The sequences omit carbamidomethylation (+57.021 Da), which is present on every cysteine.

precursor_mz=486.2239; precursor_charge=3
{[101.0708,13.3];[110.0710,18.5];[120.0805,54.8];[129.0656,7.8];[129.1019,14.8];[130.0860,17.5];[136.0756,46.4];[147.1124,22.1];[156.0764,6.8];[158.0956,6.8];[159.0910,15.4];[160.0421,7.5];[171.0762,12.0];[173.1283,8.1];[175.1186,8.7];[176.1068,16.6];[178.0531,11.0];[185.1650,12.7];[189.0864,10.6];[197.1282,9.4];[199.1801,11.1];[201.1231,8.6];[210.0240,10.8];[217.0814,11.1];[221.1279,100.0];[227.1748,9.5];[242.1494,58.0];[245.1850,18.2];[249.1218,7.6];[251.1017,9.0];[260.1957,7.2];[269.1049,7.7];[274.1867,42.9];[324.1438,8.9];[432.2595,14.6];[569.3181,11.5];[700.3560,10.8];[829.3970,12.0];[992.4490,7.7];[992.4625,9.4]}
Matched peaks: y(1)+ +K = 147.1124 | y(3)+ +WV = 432.2595 | y(4)+ +H = 569.3181 | y(5)+ +M = 700.3560 | y(6)+ +E = 829.3970 | y(7)+ +Y = 992.4625 | b(2)+ +TF = 249.1218 | y(1)-H2O+ = 129.1019 | y(1)-NH3+ = 130.0860 | a(2)+ = 221.1279 | TD-CO internal = 189.0864 | TD internal = 217.0814 | MH internal = 269.1049 | HW internal = 324.1438 | H immonium = 110.0710 | F immonium = 120.0805 | Y immonium = 136.0756 | W immonium = 159.0910
ID: TFTDYEMHWVK
Chance of being right: 99%
Alternative assignments: -
Elemental formula: C68H93N15O19S; Monoisotopic mass: 1455.6493 Da; Mass error: +0.4 ppm; Matched intensity: 56%; Bonds covered: 7 of 10; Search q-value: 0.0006; Termini: one end was not made by the enzyme; Stretches of unproven order: T1-F2, T3-D4, W9-V10

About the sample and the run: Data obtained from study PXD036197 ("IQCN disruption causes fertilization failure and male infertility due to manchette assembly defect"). The specimen is from Mus musculus. Sample details: strain: C57BL/6J; material: testis; time: 8 weeks of age; extract: calmodulin immunoprecipitation eluate. Cleavage enzyme: trypsin. Mass spectrometer: Q Exactive HF. Fragment m/z values are singly charged equivalents where a charge could be assigned, and as recorded otherwise.